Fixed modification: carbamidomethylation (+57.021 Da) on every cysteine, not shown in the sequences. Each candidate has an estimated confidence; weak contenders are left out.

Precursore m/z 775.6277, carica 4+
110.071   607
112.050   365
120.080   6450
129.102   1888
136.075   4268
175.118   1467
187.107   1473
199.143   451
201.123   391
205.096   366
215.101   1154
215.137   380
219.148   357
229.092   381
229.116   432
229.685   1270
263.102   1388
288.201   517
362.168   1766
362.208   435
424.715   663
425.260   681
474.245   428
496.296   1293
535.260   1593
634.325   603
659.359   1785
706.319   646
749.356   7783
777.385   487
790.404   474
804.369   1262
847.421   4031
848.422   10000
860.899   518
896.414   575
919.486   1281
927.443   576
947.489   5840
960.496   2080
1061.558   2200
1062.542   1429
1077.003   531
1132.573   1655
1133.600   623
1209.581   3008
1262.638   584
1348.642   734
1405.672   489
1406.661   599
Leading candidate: RGSYAVDVVFDVANNSGSEATLGMYAHLR [0.99]
Chemical formula: C134H207N39O44S
Cleavages seen: 20 of 28
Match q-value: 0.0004
Measured neutral mass: 3098.482 Da
What each peak is:
y1 175.118
y2 288.201
y3 425.260
y4 496.296
y5 659.359
y6 790.404
y7 847.421
y8 960.496
y9 1061.558
y10 1132.573
y12 1348.642
y13 1405.672
y16++ 860.899
y17++ 896.414
y20++ 1077.003
b5 535.260
b6 634.325
b7 749.356
b8 848.422
b8++ 424.715
b9 947.489
b9++ 474.245
b11 1209.581
b27++ 1406.661
int VD-CO 187.107
int VV 199.143
int VD 215.101
int TL 215.137
int NN 229.092
int FD 263.102
int VFD 362.168
Imm-H 110.071
Imm-F 120.080
Imm-Y 136.075

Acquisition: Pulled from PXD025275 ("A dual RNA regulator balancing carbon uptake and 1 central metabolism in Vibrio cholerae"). The sample analysed here came from Vibrio cholerae O1 biovar El Tor str. N16961. The sample: material: cell lysate immunoprecipitate; genotype: wild type with empty vector control; treatment: anti-FLAG pull-down; medium: LB; time: mid-log phase. Proteins were cut into peptides with trypsin. MS instrument: Q Exactive Plus | fragmentation: HCD.